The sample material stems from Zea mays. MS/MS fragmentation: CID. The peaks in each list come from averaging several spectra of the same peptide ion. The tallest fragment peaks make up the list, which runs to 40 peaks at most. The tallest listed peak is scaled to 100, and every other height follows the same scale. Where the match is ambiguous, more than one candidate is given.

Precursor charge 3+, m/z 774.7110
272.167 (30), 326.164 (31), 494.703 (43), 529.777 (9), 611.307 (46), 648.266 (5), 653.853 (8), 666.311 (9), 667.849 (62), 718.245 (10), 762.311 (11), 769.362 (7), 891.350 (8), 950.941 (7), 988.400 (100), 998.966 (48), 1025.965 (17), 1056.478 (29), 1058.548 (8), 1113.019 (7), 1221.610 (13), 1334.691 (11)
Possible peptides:
* PLDPPDRPVAYIPENTC(cam)DPR (prob. 0.99)
Theoretical neutral mass: 2321.1110 Da | Explained intensity: 94% | Order not shown by the fragments: P4-A10, T16-D18, P19-R20
What each peak is: y2 at 272.167, b3 at 326.164, y8^2+ at 494.703, b10^2+ at 529.777, b11^2+ at 611.307, y5 at 648.266, y17^3+ at 666.311, b12^2+ at 667.849, y6 at 762.311, y7 at 891.350, y8 at 988.400, y17^2+ at 998.966, b18^2+ at 1025.965, y18^2+ at 1056.478, b10 at 1058.548, y19^2+ at 1113.019, b11 at 1221.610, b12 at 1334.691